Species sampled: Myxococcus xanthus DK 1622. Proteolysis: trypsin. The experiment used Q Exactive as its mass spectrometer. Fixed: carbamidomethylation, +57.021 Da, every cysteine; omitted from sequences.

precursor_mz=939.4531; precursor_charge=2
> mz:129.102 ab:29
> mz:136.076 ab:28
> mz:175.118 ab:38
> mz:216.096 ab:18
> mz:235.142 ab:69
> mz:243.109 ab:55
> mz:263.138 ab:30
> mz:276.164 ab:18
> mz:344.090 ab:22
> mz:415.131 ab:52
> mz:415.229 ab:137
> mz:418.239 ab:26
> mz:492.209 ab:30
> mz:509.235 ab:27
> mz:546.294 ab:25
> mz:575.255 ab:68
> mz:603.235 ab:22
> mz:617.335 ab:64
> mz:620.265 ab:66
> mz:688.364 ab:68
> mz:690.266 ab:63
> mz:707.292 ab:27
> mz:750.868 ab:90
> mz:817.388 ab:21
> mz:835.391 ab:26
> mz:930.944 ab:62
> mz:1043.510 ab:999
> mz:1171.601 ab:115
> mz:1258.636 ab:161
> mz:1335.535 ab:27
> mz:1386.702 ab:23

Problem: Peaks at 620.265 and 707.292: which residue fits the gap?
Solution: The gap equals 87.027 and corresponds to serine (S), which has a residue mass of 87.032.

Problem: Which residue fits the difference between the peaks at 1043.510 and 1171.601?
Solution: Taking the difference yields 128.091, in agreement with lysine (K), residue mass 128.095.

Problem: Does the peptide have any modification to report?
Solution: No, none.

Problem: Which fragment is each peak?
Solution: y(1)+ +R (175.118), y(2)+ +T (276.164), y(4)+ +AA (418.239), y(5)+ +Q (546.294), y(6)+ +A (617.335), y(7)+ +A (688.364), y(10)+ +PEE (1043.510), y(11)+ +K (1171.601), y(12)+ +S (1258.636), y(13)+ +Q (1386.702), y(14)++ +N (750.868), b(2)+ +VY (263.138), b(4)+ +DN (492.209), b(5)+ +Q (620.265), b(6)+ +S (707.292), b(7)+ +K (835.391), b(5)-NH3+ (603.235), b(6)-NH3+ (690.266), b(7)-H2O+ (817.388), a(2)+ (235.142), precursor-NH3++ (930.944), int. QS (216.096), int. NQ (243.109), Imm-Y (136.076)

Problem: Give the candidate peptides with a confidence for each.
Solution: {"VYDNQSKPEEAAQAATR": "99%"}